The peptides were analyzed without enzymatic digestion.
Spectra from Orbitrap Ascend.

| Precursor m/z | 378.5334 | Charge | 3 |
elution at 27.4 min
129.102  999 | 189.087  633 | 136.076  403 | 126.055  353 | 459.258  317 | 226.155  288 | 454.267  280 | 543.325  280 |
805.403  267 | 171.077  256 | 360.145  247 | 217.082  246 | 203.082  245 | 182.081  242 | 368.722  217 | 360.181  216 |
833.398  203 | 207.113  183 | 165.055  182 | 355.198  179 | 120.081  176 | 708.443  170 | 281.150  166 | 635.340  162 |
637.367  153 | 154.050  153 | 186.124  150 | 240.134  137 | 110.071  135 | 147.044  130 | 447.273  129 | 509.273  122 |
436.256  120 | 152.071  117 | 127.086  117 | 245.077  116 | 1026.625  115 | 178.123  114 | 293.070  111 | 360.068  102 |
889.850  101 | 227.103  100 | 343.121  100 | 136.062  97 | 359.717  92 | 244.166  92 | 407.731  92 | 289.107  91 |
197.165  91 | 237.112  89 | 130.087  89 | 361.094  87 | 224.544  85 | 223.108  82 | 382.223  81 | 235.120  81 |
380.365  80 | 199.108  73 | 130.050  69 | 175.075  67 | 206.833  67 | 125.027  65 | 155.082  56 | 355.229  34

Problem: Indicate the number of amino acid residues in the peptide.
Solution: Its length is 10 residues.

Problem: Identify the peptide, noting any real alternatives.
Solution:
- SEGPKPEKVY [0.99]

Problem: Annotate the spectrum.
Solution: 136.076: imm. Y | 182.081: y1 | 189.087: a2 | 217.082: b2 | 281.150: y2 | 355.198: internal KPE | 382.223: y6 2+ | 454.267: internal PEKV | 459.258: y8 2+ | 635.340: y5

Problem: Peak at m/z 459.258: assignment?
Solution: At m/z 459.258: y8 2+, corresponding to the last 8 residues (GPKPEKVY), charge 2+.

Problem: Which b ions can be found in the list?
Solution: b2.

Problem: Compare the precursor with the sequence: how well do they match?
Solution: The theoretical m/z is 378.5328, which gives an error of +1.7 ppm.